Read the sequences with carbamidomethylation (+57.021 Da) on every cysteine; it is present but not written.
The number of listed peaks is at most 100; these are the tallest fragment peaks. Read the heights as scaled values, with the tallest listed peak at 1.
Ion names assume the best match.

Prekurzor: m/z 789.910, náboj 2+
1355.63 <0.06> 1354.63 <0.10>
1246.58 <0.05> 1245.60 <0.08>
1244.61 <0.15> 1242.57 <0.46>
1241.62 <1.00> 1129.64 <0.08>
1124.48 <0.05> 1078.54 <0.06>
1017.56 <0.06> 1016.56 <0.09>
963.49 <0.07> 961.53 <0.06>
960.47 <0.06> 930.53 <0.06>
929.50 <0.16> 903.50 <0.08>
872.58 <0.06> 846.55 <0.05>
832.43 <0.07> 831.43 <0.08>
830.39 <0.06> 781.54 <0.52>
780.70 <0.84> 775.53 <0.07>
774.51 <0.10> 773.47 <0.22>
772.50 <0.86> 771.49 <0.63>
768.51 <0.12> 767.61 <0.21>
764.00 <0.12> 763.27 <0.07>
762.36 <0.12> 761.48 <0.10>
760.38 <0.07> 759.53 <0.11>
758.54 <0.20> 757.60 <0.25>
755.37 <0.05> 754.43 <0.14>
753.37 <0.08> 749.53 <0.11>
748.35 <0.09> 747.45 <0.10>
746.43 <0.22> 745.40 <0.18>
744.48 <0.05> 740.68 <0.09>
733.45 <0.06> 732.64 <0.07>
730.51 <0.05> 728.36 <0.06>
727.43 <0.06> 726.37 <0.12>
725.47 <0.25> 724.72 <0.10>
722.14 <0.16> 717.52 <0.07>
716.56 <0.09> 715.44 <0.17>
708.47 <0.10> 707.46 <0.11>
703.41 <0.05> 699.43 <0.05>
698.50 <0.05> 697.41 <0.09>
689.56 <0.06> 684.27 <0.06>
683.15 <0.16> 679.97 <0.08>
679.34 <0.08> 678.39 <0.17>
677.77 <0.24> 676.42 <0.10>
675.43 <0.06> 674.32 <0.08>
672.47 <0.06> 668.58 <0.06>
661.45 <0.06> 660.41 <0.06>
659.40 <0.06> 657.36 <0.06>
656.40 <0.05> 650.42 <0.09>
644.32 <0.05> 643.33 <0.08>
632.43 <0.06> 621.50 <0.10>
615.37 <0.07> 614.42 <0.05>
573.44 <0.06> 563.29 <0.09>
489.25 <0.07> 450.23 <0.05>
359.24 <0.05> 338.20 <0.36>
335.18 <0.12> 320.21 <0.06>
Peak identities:
y2: 335.18
y3: 450.23
y4: 563.29
y5: 676.42
y7: 872.58
y8: 929.50
y11: 1241.62
y11++: 621.50
y12: 1354.63
y13++: 746.43
b3: 338.20
b6: 650.42
b7: 707.46
b9: 903.50
b10: 1016.56
b11: 1129.64
b12: 1244.61
y5-NH3: 659.40
b3-H2O: 320.21
b6-H2O: 632.43
precursor-H2O++: 780.70
y8 13C: 930.53
b10 13C: 1017.56
y11 13C: 1242.57
b12 13C: 1245.60
y12 13C: 1355.63
Interpretation: SHLPSQGPVIIDCR
Conf.: 99%
PTMs: only the fixed ones | Elemental formula: C67H111N21O21S | Calculated mass: 1577.7984 Da | Backbone bonds with an ion: 9 of 13 | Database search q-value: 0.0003 | Precursor neutral mass: 1577.805 Da

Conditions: Sample details: run type: standard; material: synthetic tryptic peptide pool. Run on Orbitrap Fusion ETD, fragmented with CID. Low-resolution MS/MS; allow 0.5 m/z on fragment masses. The peptides are synthetic standards.